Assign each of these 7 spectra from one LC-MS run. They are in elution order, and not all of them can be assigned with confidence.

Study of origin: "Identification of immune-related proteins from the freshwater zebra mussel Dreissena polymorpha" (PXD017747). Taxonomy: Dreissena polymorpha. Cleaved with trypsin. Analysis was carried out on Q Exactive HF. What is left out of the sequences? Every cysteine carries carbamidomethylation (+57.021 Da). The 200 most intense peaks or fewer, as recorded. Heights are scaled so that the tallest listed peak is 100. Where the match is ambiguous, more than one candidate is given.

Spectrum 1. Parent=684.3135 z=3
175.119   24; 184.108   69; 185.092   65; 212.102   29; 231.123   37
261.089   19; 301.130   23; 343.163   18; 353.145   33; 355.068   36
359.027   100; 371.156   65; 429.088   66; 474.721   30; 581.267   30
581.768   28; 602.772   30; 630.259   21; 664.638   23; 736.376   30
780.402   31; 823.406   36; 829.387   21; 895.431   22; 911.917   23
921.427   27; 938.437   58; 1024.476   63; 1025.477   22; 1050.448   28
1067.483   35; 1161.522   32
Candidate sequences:
  QTGTMEAKHEDSGTTK[Carbamyl]MR - very low
Fragment ions: 371.156 -> b(4)-NH3+; 938.437 -> y(8)+; 823.406 -> y(7)+; 1067.483 -> y(9)+; 736.376 -> y(6)+; 602.772 -> y(10)++; 212.102 -> b(2)-H2O+; 1050.448 -> y(9)-NH3+; 175.119 -> y(1)+; 829.387 -> b(8)-H2O+; 630.259 -> b(6)-H2O+

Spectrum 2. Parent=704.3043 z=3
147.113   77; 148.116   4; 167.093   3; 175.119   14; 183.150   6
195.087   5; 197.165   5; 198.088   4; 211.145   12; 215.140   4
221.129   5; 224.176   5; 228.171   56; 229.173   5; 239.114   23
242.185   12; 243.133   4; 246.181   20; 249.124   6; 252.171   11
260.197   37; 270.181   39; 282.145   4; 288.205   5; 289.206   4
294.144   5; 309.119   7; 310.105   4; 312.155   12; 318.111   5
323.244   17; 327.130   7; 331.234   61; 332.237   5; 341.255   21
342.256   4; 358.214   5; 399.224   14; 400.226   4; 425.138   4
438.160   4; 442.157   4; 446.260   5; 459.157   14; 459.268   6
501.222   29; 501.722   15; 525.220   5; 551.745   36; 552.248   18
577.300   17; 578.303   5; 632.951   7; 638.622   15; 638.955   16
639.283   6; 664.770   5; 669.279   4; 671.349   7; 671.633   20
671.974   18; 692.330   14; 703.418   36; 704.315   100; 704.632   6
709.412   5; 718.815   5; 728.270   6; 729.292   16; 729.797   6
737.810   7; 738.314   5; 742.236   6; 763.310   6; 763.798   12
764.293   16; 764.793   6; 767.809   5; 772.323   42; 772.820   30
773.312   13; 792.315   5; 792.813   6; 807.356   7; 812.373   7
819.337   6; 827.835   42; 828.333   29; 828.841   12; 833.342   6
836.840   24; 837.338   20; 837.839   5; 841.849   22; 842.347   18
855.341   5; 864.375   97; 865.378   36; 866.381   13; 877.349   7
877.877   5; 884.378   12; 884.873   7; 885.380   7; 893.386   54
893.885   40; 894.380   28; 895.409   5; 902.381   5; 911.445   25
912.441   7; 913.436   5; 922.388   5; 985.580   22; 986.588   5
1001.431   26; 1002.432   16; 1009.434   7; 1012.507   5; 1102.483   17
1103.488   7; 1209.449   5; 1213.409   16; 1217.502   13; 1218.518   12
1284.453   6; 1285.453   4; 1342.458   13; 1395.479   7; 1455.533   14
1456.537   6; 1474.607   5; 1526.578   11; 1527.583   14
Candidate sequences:
  VKLES[Phospho]QEDTHGDDMDALK - very high
PTMs: phosphorylation on S5 | Formula: C83H136N23O37PS | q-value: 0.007 | Residues whose order the peaks leave open: V1-K2, E4-S5, Q6-E7
Fragment ions: 864.375 -> y(8)+; 147.113 -> y(1)+; 331.234 -> y(3)+; 228.171 -> b(2)+; 893.386 -> y(16)-H3PO4++; 772.323 -> y(14)-H3PO4++; 893.885 -> y(16)-H3PO4++ iso1; 260.197 -> y(2)+; 551.745 -> y(10)++; 865.378 -> y(8)+ iso1; 772.820 -> y(14)-H3PO4++ iso1; 501.222 -> y(9)++; 894.380 -> y(16)-H3PO4++ iso2; 1001.431 -> y(9)+; 911.445 -> b(8)-H3PO4+; 836.840 -> y(15)-H3PO4++; 239.114 -> internal-TH; 841.849 -> b(15)-H3PO4++; 341.255 -> b(3)+; 837.338 -> y(15)-H3PO4++ iso1; 552.248 -> y(10)++ iso1; 842.347 -> b(15)-H3PO4++ iso1; 577.300 -> y(5)+; 323.244 -> b(3)-H2O+; 1102.483 -> y(10)+; 729.292 -> y(13)-NH3++; 1002.432 -> y(9)+ iso1; 501.722 -> y(9)++ iso1; 692.330 -> y(6)+; 1217.502 -> y(11)+; 866.381 -> y(8)+ iso2; 211.145 -> b(2)-NH3+; 242.185 -> y(2)-H2O+; 1009.434 -> b(8)+; 1103.488 -> y(10)+ iso1; 737.810 -> y(13)++; 807.356 -> y(7)+; 912.441 -> b(8)-H3PO4+ iso1; 729.797 -> y(13)-NH3++ iso1; 332.237 -> y(3)+ iso1; 318.111 -> internal-MDA; 578.303 -> y(5)+ iso1; 738.314 -> y(13)++ iso1; 195.087 -> internal-HG; 664.770 -> y(12)-H2O++; 718.815 -> b(13)-H3PO4++; 837.839 -> y(15)-H3PO4++ iso2; 1474.607 -> y(13)+; 767.809 -> b(13)++; 229.173 -> b(2)+ iso1; 446.260 -> y(4)+; 243.133 -> internal-LE; 215.140 -> internal-LE-CO; 148.116 -> y(1)+ iso1; 425.138 -> internal-HGDD; 342.256 -> b(3)+ iso1; 167.093 -> internal-HG-CO

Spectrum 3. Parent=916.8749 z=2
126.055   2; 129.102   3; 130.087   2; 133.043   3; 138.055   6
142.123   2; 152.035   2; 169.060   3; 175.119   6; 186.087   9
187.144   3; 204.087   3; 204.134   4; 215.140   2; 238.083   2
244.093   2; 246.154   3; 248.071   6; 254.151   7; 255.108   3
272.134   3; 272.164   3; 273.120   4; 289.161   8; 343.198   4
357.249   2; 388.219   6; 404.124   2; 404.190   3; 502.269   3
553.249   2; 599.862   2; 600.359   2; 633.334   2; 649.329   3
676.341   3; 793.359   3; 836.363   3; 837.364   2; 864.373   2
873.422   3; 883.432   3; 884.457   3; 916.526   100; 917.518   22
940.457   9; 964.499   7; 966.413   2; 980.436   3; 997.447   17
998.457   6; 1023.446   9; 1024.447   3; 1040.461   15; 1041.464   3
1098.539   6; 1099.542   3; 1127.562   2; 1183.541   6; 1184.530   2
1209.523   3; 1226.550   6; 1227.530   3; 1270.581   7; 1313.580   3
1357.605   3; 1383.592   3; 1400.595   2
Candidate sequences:
  GQSCSSWGFCTK[Carbamyl]DRN - high
PTMs: carbamylation on K12 | Formula: C73H109N25O27S2 | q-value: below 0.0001 | Residues whose order the peaks leave open: G1-Q2, G8-F9, T11-K12, R14-N15
Fragment ions: 1040.461 -> y(8)+; 1023.446 -> y(8)-NH3+; 186.087 -> b(2)+; 289.161 -> y(2)+; 1226.550 -> y(9)+; 273.120 -> b(3)+; 1313.580 -> y(10)+; 255.108 -> b(3)-H2O+; 133.043 -> immonium C(cam); 169.060 -> b(2)-NH3+; 1209.523 -> y(9)-NH3+; 272.134 -> y(2)-NH3+; 1041.464 -> y(8)+ iso1; 1383.592 -> y(11)-NH3+; 836.363 -> y(6)+; 1024.447 -> y(8)-NH3+ iso1; 404.190 -> y(3)+; 676.341 -> y(5)+; 966.413 -> y(7)-NH3+; 1400.595 -> y(11)+; 837.364 -> y(6)+ iso1

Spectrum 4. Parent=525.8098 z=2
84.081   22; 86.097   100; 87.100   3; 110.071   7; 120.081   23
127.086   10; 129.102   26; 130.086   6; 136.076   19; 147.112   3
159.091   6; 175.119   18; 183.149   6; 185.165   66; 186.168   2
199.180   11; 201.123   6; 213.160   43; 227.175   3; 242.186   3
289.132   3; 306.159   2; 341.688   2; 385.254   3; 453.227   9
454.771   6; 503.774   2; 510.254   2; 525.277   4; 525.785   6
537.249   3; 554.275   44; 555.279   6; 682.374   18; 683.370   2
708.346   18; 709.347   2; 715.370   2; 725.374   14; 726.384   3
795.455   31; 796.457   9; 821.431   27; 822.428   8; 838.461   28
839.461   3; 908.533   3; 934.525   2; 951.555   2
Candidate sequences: not identified

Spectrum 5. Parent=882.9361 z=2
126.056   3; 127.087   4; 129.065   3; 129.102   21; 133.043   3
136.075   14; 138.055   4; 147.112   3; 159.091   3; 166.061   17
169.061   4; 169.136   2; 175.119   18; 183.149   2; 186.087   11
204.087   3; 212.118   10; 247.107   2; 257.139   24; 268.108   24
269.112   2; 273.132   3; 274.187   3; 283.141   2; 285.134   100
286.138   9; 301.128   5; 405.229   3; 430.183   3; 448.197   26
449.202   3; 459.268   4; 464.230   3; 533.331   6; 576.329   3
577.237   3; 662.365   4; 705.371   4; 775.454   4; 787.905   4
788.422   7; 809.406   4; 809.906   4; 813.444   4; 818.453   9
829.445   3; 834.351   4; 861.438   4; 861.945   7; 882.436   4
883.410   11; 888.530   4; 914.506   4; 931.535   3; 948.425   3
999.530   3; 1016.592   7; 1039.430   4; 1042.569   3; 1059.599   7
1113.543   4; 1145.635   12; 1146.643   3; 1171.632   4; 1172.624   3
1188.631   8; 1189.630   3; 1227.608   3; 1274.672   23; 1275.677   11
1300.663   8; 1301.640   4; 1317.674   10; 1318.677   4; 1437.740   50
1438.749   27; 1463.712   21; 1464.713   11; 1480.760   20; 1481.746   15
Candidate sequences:
  FHYEEQLLEK[Carbamyl]MVR - high
PTMs: carbamylation on K10 | Formula: C79H121N21O23S | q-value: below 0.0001 | Residues whose order the peaks leave open: none
Fragment ions: 285.134 -> b(2)+; 448.197 -> b(3)+; 257.139 -> a(2)+; 1463.712 -> y(11)-NH3+; 1480.760 -> y(11)+; 175.119 -> y(1)+; 136.075 -> immonium Y; 1464.713 -> y(11)-NH3+ iso1; 1317.674 -> y(10)+; 818.453 -> y(6)+; 286.138 -> b(2)+ iso1; 1300.663 -> y(10)-NH3+; 1188.631 -> y(9)+; 1059.599 -> y(8)+; 301.128 -> internal-HY; 809.906 -> y(12)++ iso1; 809.406 -> y(12)++; 705.371 -> y(5)+; 834.351 -> b(6)+; 1318.677 -> y(10)+ iso1; 914.506 -> y(7)-NH3+; 274.187 -> y(2)+; 931.535 -> y(7)+; 430.183 -> b(3)-H2O+; 449.202 -> b(3)+ iso1; 576.329 -> y(4)+; 405.229 -> y(3)+; 1042.569 -> y(8)-NH3+; 577.237 -> b(4)+; 273.132 -> internal-HY-CO; 1189.630 -> y(9)+ iso1

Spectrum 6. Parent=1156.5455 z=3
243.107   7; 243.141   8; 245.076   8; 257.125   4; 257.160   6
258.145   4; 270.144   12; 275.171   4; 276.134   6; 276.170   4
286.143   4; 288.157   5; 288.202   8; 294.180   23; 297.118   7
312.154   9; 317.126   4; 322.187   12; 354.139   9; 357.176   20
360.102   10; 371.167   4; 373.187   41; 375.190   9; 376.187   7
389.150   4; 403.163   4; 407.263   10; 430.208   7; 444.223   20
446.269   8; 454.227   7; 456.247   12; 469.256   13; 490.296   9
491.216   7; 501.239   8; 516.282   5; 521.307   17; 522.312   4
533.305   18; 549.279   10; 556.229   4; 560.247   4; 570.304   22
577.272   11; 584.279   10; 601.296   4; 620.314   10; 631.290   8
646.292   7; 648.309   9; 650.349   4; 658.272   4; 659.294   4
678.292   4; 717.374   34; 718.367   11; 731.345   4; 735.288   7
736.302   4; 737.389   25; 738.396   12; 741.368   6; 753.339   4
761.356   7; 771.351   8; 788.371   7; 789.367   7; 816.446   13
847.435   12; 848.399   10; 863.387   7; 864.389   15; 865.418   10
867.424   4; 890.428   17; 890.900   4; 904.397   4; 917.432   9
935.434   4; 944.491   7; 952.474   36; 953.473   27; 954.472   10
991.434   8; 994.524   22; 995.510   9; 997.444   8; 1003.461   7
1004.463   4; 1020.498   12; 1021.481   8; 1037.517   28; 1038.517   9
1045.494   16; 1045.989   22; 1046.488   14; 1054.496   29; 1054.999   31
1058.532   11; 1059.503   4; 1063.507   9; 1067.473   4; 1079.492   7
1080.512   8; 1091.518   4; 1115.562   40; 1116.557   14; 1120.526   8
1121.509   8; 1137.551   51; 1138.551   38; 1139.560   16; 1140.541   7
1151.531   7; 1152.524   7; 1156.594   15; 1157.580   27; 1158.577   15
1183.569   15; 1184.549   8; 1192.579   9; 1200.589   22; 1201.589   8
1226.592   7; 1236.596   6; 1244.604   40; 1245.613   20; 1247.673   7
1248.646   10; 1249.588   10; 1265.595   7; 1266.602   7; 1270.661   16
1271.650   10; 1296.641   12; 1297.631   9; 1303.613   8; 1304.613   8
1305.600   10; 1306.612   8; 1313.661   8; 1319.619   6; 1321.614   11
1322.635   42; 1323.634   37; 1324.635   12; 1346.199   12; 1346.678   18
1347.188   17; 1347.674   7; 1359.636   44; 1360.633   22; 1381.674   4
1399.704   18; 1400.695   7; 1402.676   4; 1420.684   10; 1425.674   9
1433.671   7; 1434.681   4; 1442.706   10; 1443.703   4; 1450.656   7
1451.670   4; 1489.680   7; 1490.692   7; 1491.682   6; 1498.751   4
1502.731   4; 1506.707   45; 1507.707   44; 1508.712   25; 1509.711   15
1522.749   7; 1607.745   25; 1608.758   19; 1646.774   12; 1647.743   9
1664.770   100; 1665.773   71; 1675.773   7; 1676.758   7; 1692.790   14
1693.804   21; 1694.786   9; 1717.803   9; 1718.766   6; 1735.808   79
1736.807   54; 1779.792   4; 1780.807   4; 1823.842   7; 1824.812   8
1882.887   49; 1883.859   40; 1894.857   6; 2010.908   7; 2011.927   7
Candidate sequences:
  ELSSSGDIQKFEVDEDFVELYFDELSK[Carbamyl]QK - very low
  ELSSSGDIQKFEVDEDFVELYFDELSKQK[Carbamyl] - very low
Fragment ions (top candidate): 1664.770 -> b(15)+; 1665.773 -> b(15)+ iso1; 1037.517 -> y(8)+; 1200.589 -> y(9)+; 533.305 -> y(4)+; 1045.494 -> b(10)+; 1183.569 -> y(9)-NH3+; 1046.488 -> b(10)+ iso1; 1020.498 -> y(8)-NH3+; 1296.641 -> y(10)-NH3+; 1321.614 -> b(12)+; 1442.706 -> y(11)+; 1420.684 -> b(13)+; 1425.674 -> y(11)-NH3+; 1192.579 -> b(11)+; 312.154 -> b(3)-H2O+; 1038.517 -> y(8)+ iso1; 1647.743 -> b(15)-NH3+; 1313.661 -> y(10)+; 446.269 -> y(3)+; 1304.613 -> b(12)-H2O+ iso1; 1201.589 -> y(9)+ iso1; 1303.613 -> b(12)-H2O+; 771.351 -> b(8)-H2O+; 789.367 -> b(8)+; 257.160 -> y(2)-H2O+; 516.282 -> y(4)-NH3+; 1779.792 -> b(16)+; 1780.807 -> b(16)+ iso1; 275.171 -> y(2)+; 1402.676 -> b(13)-H2O+; 258.145 -> y(2)-NH3+; 1443.703 -> y(11)+ iso1; 658.272 -> b(7)-H2O+

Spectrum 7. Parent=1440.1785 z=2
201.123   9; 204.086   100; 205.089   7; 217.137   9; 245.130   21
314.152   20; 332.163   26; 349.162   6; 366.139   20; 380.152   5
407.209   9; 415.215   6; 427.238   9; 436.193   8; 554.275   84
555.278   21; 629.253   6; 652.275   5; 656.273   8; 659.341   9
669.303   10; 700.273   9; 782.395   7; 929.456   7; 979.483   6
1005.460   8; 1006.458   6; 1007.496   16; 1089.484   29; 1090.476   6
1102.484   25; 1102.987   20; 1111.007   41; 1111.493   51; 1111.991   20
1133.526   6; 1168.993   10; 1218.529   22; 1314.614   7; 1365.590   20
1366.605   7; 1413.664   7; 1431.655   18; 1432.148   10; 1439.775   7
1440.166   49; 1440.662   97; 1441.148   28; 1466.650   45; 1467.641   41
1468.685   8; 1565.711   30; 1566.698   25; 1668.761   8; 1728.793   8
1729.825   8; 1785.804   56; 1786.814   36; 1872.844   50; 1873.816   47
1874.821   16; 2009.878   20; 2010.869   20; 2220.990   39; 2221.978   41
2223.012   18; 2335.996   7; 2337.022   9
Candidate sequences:
  IMSIVDPNHSGYVTFECFLDFMTR - high
PTMs: only the fixed ones | Formula: C129H191N31O38S3 | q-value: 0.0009 | Residues whose order the peaks leave open: I1-M2, I4-V5, P7-N8, M22-R24
Fragment ions: 1440.662 -> prec++ iso1; 554.275 -> y(4)+; 1785.804 -> y(14)+; 1872.844 -> y(15)+; 1440.166 -> prec++; 1466.650 -> y(11)+; 1467.641 -> y(11)+ iso1; 1111.007 -> y(18)++; 2221.978 -> y(18)+ iso1; 2220.990 -> y(18)+; 1786.814 -> y(14)+ iso1; 1565.711 -> y(12)+; 1089.484 -> y(8)+; 332.163 -> b(3)+; 1102.484 -> y(18)-NH3++; 1218.529 -> y(9)+; 555.278 -> y(4)+ iso1; 245.130 -> b(2)+; 2010.869 -> y(16)+ iso1; 1365.590 -> y(10)+; 2009.878 -> y(16)+; 314.152 -> b(3)-H2O+; 1102.987 -> y(18)-NH3++ iso1; 1431.655 -> prec-NH3++; 1007.496 -> b(9)+; 1432.148 -> prec-NH3++ iso1; 669.303 -> y(5)+; 201.123 -> internal-SI; 407.209 -> y(3)+; 217.137 -> a(2)+; 659.341 -> b(6)+; 427.238 -> b(4)-H2O+; 436.193 -> internal-PNHS; 1728.793 -> y(13)+; 1005.460 -> y(16)++; 929.456 -> y(7)+; 1314.614 -> b(12)+; 1413.664 -> b(13)+; 2335.996 -> y(19)+; 1366.605 -> y(10)+ iso1; 782.395 -> y(6)+; 1133.526 -> b(11)-H2O+; 349.162 -> internal-PNH; 652.275 -> y(5)-NH3+